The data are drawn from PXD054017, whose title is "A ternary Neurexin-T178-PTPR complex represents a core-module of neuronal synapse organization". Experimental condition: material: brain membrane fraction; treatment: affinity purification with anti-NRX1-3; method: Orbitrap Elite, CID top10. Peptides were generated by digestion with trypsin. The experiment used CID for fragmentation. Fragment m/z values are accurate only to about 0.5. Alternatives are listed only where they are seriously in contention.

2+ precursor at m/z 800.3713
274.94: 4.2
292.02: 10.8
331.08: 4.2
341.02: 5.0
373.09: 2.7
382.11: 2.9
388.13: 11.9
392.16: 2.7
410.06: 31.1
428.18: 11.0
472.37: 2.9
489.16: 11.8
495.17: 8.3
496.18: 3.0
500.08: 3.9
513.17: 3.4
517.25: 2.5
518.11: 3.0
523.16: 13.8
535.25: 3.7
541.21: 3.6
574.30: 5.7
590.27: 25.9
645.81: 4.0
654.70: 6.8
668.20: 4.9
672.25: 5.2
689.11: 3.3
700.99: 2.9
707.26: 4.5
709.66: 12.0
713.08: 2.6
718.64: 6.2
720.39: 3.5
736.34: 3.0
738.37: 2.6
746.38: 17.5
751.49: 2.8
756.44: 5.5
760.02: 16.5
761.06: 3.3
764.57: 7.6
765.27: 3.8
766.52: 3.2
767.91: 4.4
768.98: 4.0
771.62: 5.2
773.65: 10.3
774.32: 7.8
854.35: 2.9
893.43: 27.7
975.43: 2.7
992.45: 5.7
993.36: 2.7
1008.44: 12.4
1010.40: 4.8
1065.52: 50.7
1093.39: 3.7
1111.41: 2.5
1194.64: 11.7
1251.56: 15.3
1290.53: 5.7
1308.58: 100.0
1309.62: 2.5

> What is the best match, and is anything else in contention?
YQGGEGDFK(fo)TTGPSK
Match probability: 90%

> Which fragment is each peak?
- b2, 292.02
- b4-H2O or y4, 388.13
- y5, 489.16
- b5-H2O, 517.25
- b5-NH3, 518.11
- b5, 535.25
- b6-H2O, 574.30
- y6, 590.27
- b7, 707.26
- y7, 746.38
- b8, 854.35
- y8, 893.43
- b9-H2O, 992.45
- y9, 1008.44
- b9, 1010.40
- y10, 1065.52
- b10-H2O, 1093.39
- b10, 1111.41
- y11, 1194.64
- y12, 1251.56
- y13-H2O, 1290.53
- y13, 1308.58
- y13 isotope, 1309.62

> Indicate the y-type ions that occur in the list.
y5, y6, y7, y8, y9, y10, y11, y12 and y13.

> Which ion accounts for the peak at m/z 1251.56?
The m/z 1251.56 peak is y12, meaning the last 12 residues (GEGDFKTTGPSK), charge 1+.

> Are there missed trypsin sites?
Missed sites: 0.